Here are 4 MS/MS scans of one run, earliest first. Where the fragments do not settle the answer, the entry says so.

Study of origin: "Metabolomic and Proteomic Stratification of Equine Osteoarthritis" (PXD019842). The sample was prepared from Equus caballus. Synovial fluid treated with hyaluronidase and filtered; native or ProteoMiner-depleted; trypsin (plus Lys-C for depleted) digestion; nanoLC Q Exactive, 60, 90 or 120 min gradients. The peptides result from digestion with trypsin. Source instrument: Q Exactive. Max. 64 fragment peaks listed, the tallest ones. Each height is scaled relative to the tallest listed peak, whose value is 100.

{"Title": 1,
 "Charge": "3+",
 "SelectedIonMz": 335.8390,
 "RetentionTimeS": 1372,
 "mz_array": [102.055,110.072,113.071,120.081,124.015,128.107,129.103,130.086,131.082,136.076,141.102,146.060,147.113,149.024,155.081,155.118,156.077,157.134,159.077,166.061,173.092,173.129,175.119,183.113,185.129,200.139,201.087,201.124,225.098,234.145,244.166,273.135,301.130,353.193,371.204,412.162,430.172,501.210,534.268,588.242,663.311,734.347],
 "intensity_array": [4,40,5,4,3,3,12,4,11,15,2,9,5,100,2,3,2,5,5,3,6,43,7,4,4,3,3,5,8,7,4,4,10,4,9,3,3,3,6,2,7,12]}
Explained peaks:
* 175.12 = y_1
* 534.27 = y_4
* 663.31 = y_5
* 734.35 = b_6
* 102.06 = E immonium
* 120.08 = F immonium
Peptide call: KVDEDFPR (prob. 80%); or something unlisted (prob. 20%)
Observed mass: 1004.495 Da

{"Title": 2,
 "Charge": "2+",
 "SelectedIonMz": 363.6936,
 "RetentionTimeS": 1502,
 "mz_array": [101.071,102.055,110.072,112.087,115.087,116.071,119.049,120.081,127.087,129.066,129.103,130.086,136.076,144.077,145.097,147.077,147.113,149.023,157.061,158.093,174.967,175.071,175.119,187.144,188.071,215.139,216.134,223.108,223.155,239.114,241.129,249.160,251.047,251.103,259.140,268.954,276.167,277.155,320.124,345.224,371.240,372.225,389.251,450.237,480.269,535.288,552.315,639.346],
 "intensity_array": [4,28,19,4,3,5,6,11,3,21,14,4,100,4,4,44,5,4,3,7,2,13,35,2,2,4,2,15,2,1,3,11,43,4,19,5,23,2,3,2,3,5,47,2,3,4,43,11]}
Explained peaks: -
Peptide call: unassigned
Observed mass: 725.373 Da

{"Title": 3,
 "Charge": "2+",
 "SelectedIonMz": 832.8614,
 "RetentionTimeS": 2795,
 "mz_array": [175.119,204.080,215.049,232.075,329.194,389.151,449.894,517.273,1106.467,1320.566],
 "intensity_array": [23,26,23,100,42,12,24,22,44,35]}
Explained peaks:
* 175.12 = y_1
* 329.19 = y_3
* 517.27 = y_5
* 1106.47 = y_9
* 1320.57 = y_11
* 232.08 = b_2
* 204.08 = a_2
* 389.15 = internal-C[+57.0215]ID
Peptide call: AC[+57.0215]IDVNEC[+57.0215]WTSPGR (prob. 90%)
Calculated monoisotopic mass: 1663.7083 Da; Backbone bonds with an ion: 6 of 13; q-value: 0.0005; Protein match: Fibulin-2 (FBLN2, F6YCN2); Observed mass: 1663.708 Da

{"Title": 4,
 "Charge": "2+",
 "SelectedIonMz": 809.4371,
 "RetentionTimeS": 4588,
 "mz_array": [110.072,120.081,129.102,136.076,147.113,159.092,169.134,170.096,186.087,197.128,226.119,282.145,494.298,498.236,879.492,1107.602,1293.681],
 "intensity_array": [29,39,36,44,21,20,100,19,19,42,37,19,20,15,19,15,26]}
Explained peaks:
* 147.11 = y_1
* 494.30 = y_4
* 879.49 = y_8
* 1107.60 = y_10
* 1293.68 = y_11
* 226.12 = b_3
* 129.10 = y_1-H2O
* 498.24 = internal-PVWD
* 120.08 = F immonium
* 159.09 = W immonium
Peptide call: GAPVWDLGNTLSFLK (prob. 90%)
Calculated monoisotopic mass: 1616.8562 Da; Backbone bonds with an ion: 6 of 14; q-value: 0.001; Protein match: Sulfhydryl oxidase (QSOX1, A0A9L0S1K0); Observed mass: 1616.860 Da